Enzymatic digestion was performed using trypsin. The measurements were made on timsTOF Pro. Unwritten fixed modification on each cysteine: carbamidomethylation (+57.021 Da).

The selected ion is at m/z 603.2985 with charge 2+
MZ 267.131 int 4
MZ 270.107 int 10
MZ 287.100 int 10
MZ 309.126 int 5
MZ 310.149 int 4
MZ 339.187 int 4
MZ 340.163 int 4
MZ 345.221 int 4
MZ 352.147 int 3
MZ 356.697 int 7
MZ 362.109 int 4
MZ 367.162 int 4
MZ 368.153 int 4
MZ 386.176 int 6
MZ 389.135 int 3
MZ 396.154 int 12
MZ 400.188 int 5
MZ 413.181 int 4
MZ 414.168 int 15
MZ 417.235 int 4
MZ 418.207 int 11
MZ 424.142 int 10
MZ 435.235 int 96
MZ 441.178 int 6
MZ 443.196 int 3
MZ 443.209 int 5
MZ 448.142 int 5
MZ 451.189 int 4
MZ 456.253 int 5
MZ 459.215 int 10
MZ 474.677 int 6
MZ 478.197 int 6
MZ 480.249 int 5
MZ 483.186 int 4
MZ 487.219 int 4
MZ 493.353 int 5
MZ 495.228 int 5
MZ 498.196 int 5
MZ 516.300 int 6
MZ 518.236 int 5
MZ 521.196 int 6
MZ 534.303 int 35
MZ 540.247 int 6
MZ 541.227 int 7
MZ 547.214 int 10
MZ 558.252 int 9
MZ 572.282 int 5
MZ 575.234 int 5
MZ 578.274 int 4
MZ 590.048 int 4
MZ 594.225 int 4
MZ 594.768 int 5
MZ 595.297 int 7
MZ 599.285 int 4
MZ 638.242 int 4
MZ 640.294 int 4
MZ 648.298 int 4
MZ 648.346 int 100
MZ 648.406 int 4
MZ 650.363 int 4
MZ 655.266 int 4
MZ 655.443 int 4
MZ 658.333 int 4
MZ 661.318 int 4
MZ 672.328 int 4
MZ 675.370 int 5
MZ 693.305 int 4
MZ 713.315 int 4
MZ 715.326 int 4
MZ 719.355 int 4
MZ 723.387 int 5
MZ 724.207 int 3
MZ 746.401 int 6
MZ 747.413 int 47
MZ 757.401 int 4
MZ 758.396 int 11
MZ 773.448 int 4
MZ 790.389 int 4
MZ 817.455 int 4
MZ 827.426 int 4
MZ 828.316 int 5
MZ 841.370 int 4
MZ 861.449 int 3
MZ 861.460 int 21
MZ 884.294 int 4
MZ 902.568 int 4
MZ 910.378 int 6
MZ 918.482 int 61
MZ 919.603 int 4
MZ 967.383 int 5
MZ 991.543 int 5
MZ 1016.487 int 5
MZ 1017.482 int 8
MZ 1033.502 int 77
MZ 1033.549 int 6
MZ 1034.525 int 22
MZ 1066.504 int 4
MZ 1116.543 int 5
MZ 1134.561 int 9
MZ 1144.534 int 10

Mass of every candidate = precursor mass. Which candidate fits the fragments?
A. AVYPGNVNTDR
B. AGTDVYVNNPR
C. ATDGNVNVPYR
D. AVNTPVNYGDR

C, peptide ATDGNVNVPYR. Tally of matched b and y ions: 2 for A, 2 for B, 9 for C and 2 for D.

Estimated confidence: 0.99
Fragment annotation: 435.235 = y3, 534.303 = y4, 648.346 = y5, 747.413 = y6, 861.460 = y7, 918.482 = y8, 1033.502 = y9, 1134.561 = y10, 558.252 = b6, 418.207 = y3-NH3, 1016.487 = y9-NH3, 1116.543 = y10-H2O, 270.107 = b3-H2O, 441.178 = b5-H2O, 540.247 = b6-H2O, 541.227 = b6-NH3, 655.266 = b7-NH3, 287.100 = internal DGN